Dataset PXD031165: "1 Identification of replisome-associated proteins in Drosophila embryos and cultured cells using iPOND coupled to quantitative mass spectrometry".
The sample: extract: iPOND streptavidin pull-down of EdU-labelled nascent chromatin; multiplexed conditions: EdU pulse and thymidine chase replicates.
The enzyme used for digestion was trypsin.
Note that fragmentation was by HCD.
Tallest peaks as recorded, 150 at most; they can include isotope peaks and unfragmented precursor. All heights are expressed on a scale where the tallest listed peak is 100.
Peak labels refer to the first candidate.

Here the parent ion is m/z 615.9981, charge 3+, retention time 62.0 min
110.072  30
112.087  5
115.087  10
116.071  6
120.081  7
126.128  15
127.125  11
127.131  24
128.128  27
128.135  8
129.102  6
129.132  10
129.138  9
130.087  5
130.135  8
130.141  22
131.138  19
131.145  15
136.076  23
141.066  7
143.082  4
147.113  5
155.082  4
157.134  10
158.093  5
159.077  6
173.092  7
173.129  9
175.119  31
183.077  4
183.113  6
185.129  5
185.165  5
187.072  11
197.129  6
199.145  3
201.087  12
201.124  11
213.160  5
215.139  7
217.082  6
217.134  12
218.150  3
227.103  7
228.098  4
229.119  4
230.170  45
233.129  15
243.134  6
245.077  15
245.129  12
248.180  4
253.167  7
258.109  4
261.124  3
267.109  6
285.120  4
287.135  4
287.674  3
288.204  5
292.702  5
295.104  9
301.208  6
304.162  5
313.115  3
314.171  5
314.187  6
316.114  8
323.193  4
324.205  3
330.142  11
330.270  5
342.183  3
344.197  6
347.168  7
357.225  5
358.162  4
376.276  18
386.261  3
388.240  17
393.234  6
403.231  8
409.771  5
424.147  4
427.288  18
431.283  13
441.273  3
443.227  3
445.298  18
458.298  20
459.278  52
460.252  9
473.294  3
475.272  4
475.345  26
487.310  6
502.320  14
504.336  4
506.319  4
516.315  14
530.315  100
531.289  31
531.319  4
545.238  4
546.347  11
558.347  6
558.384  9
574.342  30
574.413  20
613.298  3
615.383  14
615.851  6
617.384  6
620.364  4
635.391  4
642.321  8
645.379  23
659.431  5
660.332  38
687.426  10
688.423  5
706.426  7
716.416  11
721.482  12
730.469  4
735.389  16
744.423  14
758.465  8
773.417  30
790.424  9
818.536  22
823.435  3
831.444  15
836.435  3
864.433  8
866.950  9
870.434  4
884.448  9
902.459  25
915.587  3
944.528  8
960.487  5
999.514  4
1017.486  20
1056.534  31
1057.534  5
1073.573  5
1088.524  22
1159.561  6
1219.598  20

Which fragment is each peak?
347.168 y3, 460.252 y4, 531.289 y5, 660.332 y6, 773.417 y7, 902.459 y8, 1017.486 y9, 1088.524 y10, 1159.561 y11, 823.435 y13++, 866.950 y14++, 201.124 b2, 558.384 b3, 687.426 b4, 758.465 b5, 944.528 b7, 1073.573 b8, 330.142 y3-NH3, 443.227 y4-NH3, 642.321 y6-H2O, 884.448 y8-H2O, 183.113 b2-H2O, 1056.534 b8-NH3, 173.129 a2, 659.431 a4, 730.469 a5, 258.109 internal AAD, 314.171 internal LEA, 316.114 internal ADE, 358.162 internal DEL, 558.347 internal K[+229.1629]EA, 574.342 internal SK[+229.1629]E, 645.379 internal SK[+229.1629]EA, 112.087 imm(R-NH3), 230.170 intact tag, 126.128 reporter ion, 127.125 reporter ion, 127.131 reporter ion, 128.128 reporter ion, 128.135 reporter ion, 129.132 reporter ion, 129.138 reporter ion, 130.135 reporter ion, 130.141 reporter ion, 131.138 reporter ion, 131.145 reporter ion, 1057.534 b8-NH3 iso1

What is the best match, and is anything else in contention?
ISK[+229.1629]EAADELEALRGD (0.99)

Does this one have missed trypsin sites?
The sequence shows 2: after K3 and R13.

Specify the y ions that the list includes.
y3, y4, y5, y6, y7, y8, y9, y10, y11, y13 and y14.

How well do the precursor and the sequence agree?
With a calculated m/z of 615.9967, the error comes to +2.3 ppm.

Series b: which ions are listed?
b2, b3, b4, b5, b7 and b8.